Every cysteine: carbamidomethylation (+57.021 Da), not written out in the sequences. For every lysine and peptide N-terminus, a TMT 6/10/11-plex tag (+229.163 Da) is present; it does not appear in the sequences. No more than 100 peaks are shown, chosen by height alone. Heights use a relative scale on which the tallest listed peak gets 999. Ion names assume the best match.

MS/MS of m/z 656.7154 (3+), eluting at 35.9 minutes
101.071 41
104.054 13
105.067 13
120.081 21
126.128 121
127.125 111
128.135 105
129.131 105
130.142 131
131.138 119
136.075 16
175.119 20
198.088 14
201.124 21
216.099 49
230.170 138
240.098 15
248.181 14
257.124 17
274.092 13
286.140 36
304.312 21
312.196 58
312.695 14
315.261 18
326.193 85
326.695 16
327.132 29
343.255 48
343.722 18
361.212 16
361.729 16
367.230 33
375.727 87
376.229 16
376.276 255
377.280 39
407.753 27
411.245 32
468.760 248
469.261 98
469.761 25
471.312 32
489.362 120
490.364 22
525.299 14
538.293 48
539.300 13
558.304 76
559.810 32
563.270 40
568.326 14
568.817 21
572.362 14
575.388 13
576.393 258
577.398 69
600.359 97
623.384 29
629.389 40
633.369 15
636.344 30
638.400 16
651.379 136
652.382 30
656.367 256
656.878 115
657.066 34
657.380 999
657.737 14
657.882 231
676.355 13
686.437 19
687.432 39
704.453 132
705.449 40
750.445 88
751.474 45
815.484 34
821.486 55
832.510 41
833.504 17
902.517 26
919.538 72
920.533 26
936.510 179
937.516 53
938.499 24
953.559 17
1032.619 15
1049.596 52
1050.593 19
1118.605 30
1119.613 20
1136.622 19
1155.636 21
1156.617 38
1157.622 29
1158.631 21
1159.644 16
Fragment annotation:
mz,ion
101.071,immonium Q
126.128,reporter
127.125,reporter
128.135,reporter
129.131,reporter
130.142,reporter
131.138,reporter
198.088,int(SQ-H2O)
201.124,int(LS)
216.099,int(SQ)
230.170,tag ion
257.124,int(QQ)
286.140,int(VAD)
326.193,b5²⁺
326.695,b5²⁺ iso1
343.722,y4-H2O²⁺
367.230,b1
375.727,b6²⁺
376.229,b6²⁺ iso1
376.276,y1
377.280,y1 iso1
407.753,y5-H2O²⁺
411.245,b7²⁺
468.760,b8²⁺
469.261,b8²⁺ iso1
469.761,b8²⁺ iso2
489.362,y2
490.364,y2 iso1
525.299,b9²⁺
538.293,b4
539.300,b4 iso1
559.810,b10-H2O²⁺
568.817,b10²⁺
576.393,y3
577.398,y3 iso1
623.384,a5
633.369,b5-H2O
651.379,b5
652.382,b5 iso1
686.437,y4-H2O
687.432,y4-NH3
704.453,y4
750.445,b6
815.484,y5-NH3
821.486,b7
832.510,y5
902.517,y6-NH3
919.538,y6
936.510,b8
937.516,b8 iso1
1032.619,y7
1049.596,b9
1050.593,b9 iso1
1118.605,b10-H2O
1119.613,b10-H2O iso1
1136.622,b10
Call: HGGGIVADLSQQSLK
Certainty: almost certain
Close rivals: nothing close
Chemical formula: C80[13C]8H148N22[15N]2O26
Precursor mass error: +1.9 ppm
Bond coverage: 12 of 14
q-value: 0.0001
Precursor neutral mass: 1967.124 Da
Order not fixed by the main ion series: none

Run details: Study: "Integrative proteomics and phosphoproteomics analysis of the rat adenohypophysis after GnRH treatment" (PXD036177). Source organism: Rattus norvegicus. Sample details: material: adenohypophysis; multiplexed conditions: negative control and GnRH (gonadorelin) treated. Proteins were digested with trypsin. MS instrument: Q Exactive HF | fragmentation: HCD.